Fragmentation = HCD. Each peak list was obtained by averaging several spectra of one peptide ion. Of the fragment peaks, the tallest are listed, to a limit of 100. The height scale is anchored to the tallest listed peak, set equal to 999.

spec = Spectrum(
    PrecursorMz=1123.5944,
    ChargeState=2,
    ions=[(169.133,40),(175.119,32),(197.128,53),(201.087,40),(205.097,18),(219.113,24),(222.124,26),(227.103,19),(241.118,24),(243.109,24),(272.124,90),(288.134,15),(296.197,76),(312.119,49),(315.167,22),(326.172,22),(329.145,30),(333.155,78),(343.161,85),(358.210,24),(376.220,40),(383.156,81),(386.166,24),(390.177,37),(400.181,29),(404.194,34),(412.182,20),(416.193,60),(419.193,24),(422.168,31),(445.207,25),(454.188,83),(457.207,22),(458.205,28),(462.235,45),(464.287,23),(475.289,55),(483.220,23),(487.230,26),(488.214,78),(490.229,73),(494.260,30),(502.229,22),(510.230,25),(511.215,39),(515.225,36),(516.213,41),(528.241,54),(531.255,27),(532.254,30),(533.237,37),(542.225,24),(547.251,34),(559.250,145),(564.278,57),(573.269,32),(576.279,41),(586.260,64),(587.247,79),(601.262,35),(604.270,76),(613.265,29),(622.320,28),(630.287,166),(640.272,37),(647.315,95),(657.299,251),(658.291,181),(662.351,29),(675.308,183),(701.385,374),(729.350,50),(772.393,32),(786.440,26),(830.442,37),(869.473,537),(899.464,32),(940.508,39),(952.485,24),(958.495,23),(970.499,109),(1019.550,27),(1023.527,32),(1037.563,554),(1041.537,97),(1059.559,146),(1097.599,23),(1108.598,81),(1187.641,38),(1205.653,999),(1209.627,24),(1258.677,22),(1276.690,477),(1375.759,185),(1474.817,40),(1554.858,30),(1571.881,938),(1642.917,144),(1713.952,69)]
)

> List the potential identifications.
FGQGE[+14.0157]AAPVVAPAPAPAPEVQTK
Match confidence: near certain

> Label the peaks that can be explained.
| m/z | ion |
|---|---|
| 376.220 | y3 |
| 475.289 | y4 |
| 701.385 | y6 |
| 869.473 | y8 |
| 940.508 | y9 |
| 1037.563 | y10 |
| 1108.598 | y11 |
| 1205.653 | y12 |
| 1276.690 | y13 |
| 1375.759 | y14 |
| 1571.881 | y16 |
| 786.440 | y16++ |
| 1713.952 | y18 |
| 205.097 | b2 |
| 333.155 | b3 |
| 390.177 | b4 |
| 533.237 | b5 |
| 604.270 | b6 |
| 675.308 | b7 |
| 970.499 | b10 |
| 1041.537 | b11 |
| 1209.627 | b13 |
| 358.210 | y3-H2O |
| 1019.550 | y10-H2O |
| 1187.641 | y12-H2O |
| 1258.677 | y13-H2O |
| 1554.858 | y16-NH3 |
| 515.225 | b5-H2O |
| 516.213 | b5-NH3 |
| 586.260 | b6-H2O |
| 587.247 | b6-NH3 |
| 657.299 | b7-H2O |
| 952.485 | b10-H2O |
| 1023.527 | b11-H2O |
| 576.279 | a6 |
| 647.315 | a7 |
| 169.133 | internal PV-CO |
| 197.128 | internal PV |
| 201.087 | internal GE[+14.0157] |
| 227.103 | internal PE |
| 243.109 | internal GQG |
| 272.124 | internal GE[+14.0157]A |
| 296.197 | internal PVV |
| 326.172 | internal PEV |
| 329.145 | internal QGE[+14.0157] |
| 343.161 | internal GE[+14.0157]AA |
| 386.166 | internal GQGE[+14.0157] |
| 400.181 | internal QGE[+14.0157]A |
| 464.287 | internal PVVAP |
| 494.260 | internal PAPEV |
| 622.320 | internal PAPEVQ |
| 658.291 | b7-H2O isotope |

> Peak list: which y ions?
y3, y4, y6, y8, y9, y10, y11, y12, y13, y14, y16 and y18.